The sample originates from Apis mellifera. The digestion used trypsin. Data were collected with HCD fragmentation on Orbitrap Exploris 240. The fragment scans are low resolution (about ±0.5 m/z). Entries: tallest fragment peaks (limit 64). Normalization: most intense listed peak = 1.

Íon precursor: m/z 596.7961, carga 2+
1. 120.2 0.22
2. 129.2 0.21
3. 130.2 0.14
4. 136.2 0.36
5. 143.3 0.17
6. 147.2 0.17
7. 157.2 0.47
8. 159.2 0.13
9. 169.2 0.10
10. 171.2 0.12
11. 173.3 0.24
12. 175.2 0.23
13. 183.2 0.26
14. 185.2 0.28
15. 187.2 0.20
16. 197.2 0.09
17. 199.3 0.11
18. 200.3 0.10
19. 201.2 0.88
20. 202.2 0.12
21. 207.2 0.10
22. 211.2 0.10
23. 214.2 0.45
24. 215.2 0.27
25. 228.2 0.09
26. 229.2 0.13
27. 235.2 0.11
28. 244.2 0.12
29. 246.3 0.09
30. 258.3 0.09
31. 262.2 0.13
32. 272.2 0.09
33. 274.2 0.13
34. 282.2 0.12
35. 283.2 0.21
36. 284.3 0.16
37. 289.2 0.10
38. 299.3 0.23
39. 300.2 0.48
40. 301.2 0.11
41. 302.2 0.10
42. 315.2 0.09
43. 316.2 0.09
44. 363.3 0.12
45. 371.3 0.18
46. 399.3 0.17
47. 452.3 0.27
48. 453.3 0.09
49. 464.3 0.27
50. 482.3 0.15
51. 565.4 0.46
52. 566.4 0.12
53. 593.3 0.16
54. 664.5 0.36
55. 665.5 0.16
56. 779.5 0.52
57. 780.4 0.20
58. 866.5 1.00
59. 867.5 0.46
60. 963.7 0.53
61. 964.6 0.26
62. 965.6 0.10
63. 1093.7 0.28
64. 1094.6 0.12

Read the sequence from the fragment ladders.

The precursor is at m/z 596.7961, its charge is 2+, and its neutral mass is 1191.578 Da.

y ions in order from the C-terminus, measured from water plus a proton (19.018):
y1 147.2: +128.2 = K/Q
y2 262.2: +115.0 = D
y3 363.3: +101.1 = T
y4 464.3: +101.0 = T
y5 593.3: +129.0 = E
y6 779.5: +186.2 = W
y7 866.5: +87.0 = S
y(n) 1093.7: +227.2 = maybe A + R, or K/Q + V, or L/I + N; order not shown
End of the y ladder to MH+: 98.9 = V

b ions, from the N-terminus, starting at a proton (1.007):
b(n) 157.2: +156.2 = maybe R, or G + V; order not shown
b(n) 214.2: +57.0 = G

Given the precursor mass, the b ion at 157.2 and the y ion at 1093.7 break bonds that are 57.3 apart: G
Given the precursor mass, the b ion at 214.2 and the y ion at 866.5 break bonds that are 112.9 apart: L/I

VGGLSWETTDK is the matched peptide, and its calculated mass is 1191.577 Da. Caveat: nothing in these steps tells L from I or K from Q.

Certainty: 99%
Labelled peaks: 147.2: y1, 262.2: y2, 363.3: y3, 464.3: y4, 593.3: y5, 779.5: y6, 866.5: y7, 1093.7: y10, 157.2: b2, 214.2: b3, 244.2: y2-H2O, 299.3: a4, 129.2: a2 or y1-H2O, 159.2: immonium W, 780.4: y6 M+1, 867.5: y7 M+1, 1094.6: y10 M+1